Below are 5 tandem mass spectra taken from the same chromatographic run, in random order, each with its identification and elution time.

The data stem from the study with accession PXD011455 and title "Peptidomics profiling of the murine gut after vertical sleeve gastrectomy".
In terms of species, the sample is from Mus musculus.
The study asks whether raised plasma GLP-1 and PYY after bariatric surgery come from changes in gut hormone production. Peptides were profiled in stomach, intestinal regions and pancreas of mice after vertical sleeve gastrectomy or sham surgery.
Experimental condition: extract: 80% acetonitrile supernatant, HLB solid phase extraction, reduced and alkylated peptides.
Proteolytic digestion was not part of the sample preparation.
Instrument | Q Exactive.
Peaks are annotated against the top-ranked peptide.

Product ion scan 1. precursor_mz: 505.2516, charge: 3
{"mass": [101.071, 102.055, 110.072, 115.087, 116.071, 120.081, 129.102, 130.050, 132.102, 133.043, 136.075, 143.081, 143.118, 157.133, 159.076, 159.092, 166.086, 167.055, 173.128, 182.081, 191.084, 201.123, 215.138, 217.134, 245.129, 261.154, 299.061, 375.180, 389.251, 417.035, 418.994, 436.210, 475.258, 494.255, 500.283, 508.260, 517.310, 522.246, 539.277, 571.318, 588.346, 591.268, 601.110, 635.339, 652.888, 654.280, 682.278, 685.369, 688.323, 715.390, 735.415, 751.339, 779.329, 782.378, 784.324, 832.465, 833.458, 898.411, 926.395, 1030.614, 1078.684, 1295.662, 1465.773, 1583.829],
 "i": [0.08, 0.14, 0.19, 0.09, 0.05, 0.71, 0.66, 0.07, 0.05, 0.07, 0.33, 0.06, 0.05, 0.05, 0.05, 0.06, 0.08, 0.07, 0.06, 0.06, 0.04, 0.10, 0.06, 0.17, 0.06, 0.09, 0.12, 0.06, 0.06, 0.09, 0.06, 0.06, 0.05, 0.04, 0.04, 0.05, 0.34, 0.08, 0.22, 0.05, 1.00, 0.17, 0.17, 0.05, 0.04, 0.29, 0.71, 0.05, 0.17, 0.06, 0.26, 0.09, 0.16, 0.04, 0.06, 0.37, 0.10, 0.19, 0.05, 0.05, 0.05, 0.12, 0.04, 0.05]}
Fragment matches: 101.07 -> Imm-Q | 120.08 -> Imm-F | 132.10 -> y1 | 133.04 -> Imm-C(cam) | 191.08 -> a2 | 215.14 -> y2-H2O | 217.13 -> internal-PF-CO | 245.13 -> internal-PF | 375.18 -> b3 | 389.25 -> y3 | 494.26 -> a4 | 500.28 -> y4-NH3 | 517.31 -> y4 | 522.25 -> b4 | 571.32 -> y5-NH3 | 588.35 -> y5 | 654.28 -> a5 | 682.28 -> b5 | 735.42 -> y6 | 751.34 -> a6 | 779.33 -> b6 | 832.47 -> y7 | 926.40 -> b7 | 1295.66 -> y10
Match: SMRFC(+57.02)PFAQRTL (99%)
Recorded at 45.6 min

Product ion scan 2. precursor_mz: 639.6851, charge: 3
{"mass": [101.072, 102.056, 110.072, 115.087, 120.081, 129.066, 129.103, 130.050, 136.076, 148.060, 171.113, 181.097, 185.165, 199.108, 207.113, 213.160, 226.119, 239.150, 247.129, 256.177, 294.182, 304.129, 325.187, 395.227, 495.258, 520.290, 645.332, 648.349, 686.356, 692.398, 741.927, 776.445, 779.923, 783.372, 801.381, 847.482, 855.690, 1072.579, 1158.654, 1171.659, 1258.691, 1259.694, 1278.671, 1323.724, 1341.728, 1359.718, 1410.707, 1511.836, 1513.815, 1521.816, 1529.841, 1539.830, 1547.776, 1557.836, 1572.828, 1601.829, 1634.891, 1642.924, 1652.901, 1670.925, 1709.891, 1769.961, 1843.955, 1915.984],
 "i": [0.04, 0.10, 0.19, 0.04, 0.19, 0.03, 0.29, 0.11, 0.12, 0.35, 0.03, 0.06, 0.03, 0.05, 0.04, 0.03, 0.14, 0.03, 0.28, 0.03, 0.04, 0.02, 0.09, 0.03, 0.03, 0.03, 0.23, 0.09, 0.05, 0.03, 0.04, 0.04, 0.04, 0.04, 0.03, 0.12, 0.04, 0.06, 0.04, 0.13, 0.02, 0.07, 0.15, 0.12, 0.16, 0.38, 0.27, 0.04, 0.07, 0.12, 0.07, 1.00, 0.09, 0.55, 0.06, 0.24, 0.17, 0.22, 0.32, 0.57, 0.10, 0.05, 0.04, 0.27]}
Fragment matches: 101.07 -> Imm-Q | 102.06 -> Imm-E | 120.08 -> b2-NH3^2 | 130.05 -> y1-H2O | 136.08 -> Imm-Y | 148.06 -> y1 | 171.11 -> internal-TP-CO | 181.10 -> internal-TP-H2O | 185.17 -> internal-LV-CO | 199.11 -> internal-TP | 213.16 -> internal-LV | 226.12 -> internal-PQ | 239.15 -> b2-NH3 | 247.13 -> y2 | 256.18 -> b2 | 325.19 -> internal-PQV | 520.29 -> b4 | 648.35 -> b5 | 776.45 -> b6 | 847.48 -> b7 | 1072.58 -> b9 | 1171.66 -> b10 | 1258.69 -> b11 | 1341.73 -> b12-H2O | 1359.72 -> b12 | 1529.84 -> a14 | 1539.83 -> b14-H2O | 1557.84 -> b14 | 1642.92 -> a15 | 1652.90 -> b15-H2O | 1670.93 -> b15
Match: VRYTQKAPQVSTPTLVE (99%)
Recorded at 39.9 min

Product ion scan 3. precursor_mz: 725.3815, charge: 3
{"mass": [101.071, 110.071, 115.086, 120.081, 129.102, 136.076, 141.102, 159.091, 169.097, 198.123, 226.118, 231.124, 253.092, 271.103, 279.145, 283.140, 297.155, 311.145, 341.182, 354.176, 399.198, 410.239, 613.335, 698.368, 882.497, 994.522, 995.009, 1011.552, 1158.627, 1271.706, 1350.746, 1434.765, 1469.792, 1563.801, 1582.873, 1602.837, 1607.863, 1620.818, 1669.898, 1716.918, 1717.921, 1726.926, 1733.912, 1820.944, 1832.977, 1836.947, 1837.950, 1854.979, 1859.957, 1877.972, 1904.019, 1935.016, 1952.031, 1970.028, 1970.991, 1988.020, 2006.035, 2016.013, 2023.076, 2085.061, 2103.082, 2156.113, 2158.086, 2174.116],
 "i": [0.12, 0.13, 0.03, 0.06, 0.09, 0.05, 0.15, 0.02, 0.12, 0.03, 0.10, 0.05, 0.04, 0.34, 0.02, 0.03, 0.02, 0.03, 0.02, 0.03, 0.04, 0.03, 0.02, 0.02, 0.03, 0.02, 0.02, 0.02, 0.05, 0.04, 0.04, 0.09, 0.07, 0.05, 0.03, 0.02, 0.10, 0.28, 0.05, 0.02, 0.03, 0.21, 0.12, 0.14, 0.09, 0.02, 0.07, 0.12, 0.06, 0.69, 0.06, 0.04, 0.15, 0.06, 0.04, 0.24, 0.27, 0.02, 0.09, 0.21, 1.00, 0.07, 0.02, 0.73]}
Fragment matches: 101.07 -> Imm-Q | 110.07 -> Imm-H | 120.08 -> Imm-F | 136.08 -> Imm-Y | 141.10 -> a2 | 169.10 -> b2 | 198.12 -> internal-PQ-CO | 226.12 -> internal-PQ | 253.09 -> y2-H2O | 271.10 -> y2 | 279.15 -> b3-H2O | 283.14 -> internal-PQG | 297.16 -> b3 | 354.18 -> b4 | 399.20 -> y3 | 613.34 -> y5 | 994.52 -> y8-NH3 | 995.01 -> y17-NH3^2 | 1011.55 -> y8 | 1158.63 -> y9 | 1271.71 -> y10 | 1434.77 -> y11 | 1563.80 -> y12 | 1602.84 -> y13-H2O | 1620.82 -> y13 | 1733.91 -> y14 | 1820.94 -> y15 | 1859.96 -> y16-H2O | 1877.97 -> y16 | 1904.02 -> b17 | 1988.02 -> y17-H2O | 2006.04 -> y17 | 2023.08 -> b18-H2O | 2085.06 -> y18-H2O | 2103.08 -> y18 | 2174.12 -> p
Match: APQGSLGEYLFERLTLKHD (99%)
Recorded at 60.0 min

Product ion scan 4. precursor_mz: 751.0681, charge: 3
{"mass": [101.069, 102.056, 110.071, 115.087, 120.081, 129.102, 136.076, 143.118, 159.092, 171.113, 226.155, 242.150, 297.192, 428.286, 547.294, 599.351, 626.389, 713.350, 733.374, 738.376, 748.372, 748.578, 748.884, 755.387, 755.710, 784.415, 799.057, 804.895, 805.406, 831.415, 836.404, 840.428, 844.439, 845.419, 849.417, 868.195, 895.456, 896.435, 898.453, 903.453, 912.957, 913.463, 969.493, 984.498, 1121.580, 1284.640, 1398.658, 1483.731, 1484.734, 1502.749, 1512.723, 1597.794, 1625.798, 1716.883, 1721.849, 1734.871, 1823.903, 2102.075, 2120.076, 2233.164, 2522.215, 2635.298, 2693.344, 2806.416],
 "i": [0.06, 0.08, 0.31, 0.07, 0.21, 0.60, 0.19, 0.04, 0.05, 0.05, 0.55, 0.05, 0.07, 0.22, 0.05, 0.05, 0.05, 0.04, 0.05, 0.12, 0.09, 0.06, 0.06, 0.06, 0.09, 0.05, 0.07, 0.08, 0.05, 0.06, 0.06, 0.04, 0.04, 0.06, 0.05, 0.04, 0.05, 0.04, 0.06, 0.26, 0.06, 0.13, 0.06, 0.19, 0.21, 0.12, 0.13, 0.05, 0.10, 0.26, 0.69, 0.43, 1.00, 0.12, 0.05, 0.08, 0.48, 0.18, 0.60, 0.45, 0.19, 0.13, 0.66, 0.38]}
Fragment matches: 101.07 -> Imm-Q | 102.06 -> Imm-E | 110.07 -> Imm-H | 136.08 -> Imm-Y | 226.16 -> internal-PK | 297.19 -> internal-PKA | 428.29 -> y4 | 599.35 -> b5 | 626.39 -> y6 | 804.90 -> b14-NH3^2 | 895.46 -> b8-H2O | 896.44 -> b8-NH3 | 903.45 -> b16-H2O^2 | 913.46 -> b8 | 984.50 -> b9 | 1121.58 -> b10 | 1284.64 -> b11 | 1398.66 -> b12 | 1512.72 -> b13 | 1625.80 -> b14 | 1823.90 -> b16 | 2102.08 -> b19-H2O | 2120.08 -> b19
Match: RSLLEGQEAHYNNLPTPKAI (99%)
Recorded at 44.5 min

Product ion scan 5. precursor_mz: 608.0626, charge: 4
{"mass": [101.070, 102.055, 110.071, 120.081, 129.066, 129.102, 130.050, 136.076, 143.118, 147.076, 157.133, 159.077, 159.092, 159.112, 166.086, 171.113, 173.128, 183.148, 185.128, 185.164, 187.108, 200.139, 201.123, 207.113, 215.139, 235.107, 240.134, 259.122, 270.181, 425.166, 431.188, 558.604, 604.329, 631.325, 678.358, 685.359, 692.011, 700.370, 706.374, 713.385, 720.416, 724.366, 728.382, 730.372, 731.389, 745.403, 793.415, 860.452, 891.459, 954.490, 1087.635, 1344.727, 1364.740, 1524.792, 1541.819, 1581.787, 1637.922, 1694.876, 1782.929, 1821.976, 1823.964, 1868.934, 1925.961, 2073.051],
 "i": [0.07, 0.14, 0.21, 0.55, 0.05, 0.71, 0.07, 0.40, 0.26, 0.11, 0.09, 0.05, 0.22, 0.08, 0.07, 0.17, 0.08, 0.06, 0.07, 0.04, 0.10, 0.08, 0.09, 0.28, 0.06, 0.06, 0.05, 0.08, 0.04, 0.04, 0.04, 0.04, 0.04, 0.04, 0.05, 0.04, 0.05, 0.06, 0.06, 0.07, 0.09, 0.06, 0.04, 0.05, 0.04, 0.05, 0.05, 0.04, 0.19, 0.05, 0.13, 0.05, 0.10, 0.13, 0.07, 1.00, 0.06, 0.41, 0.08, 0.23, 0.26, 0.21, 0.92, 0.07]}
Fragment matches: 120.08 -> Imm-F | 136.08 -> Imm-Y | 143.12 -> a2 | 159.11 -> internal-VS-CO | 171.11 -> b2 | 173.13 -> internal-SL-CO | 187.11 -> internal-VS | 201.12 -> internal-SL | 207.11 -> internal-SF-CO | 235.11 -> internal-SF | 270.18 -> b3 | 891.46 -> y15^2 | 1087.64 -> y9 | 1364.74 -> y11 | 1581.79 -> y13 | 1694.88 -> y14 | 1868.93 -> y16 | 1925.96 -> y17
Match: GIVSFGSSLGC(+57.02)NYPRKPSVFTR (99%)
Recorded at 48.2 min